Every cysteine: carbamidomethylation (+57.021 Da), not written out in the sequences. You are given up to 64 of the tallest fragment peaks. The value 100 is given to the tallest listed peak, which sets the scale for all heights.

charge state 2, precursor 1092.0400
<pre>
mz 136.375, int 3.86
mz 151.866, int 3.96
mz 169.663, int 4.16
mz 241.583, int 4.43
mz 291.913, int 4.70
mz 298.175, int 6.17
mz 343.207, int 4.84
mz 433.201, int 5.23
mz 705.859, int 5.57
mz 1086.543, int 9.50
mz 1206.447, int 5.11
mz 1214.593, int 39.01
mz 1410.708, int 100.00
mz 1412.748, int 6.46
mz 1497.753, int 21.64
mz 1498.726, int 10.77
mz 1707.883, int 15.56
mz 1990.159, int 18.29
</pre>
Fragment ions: 298.175 -> internal-SPL | 343.207 -> y3 | 705.859 -> y15²⁺ | 1086.543 -> y11 | 1214.593 -> y13 | 1410.708 -> y15 | 1497.753 -> y16 | 1707.883 -> y18
ID: ATTDSPLSPVGAGSGAGEVWAPR
Confidence: fairly confident
Elemental formula: C94H147N27O33 | Monoisotopic mass: 2182.0655 Da | Bond coverage: 6 of 22 | Source protein: Protein asunder (LOC113492016, A0A7E5V9Y0) | Position in protein: 557-579 | Protein's organism: Trichoplusia ni

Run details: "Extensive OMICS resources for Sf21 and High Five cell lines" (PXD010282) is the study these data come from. The study covers Spodoptera frugiperda and Trichoplusia ni. Conditions of this sample: strain: High Five; material: cells; extract: tryptic peptides, high pH reversed-phase prefractionated; method: MaxQuant Andromeda peak list, HCD FTMS. The proteins had been digested by trypsin. Fragment m/z values are singly charged equivalents where a charge could be assigned, and as recorded otherwise.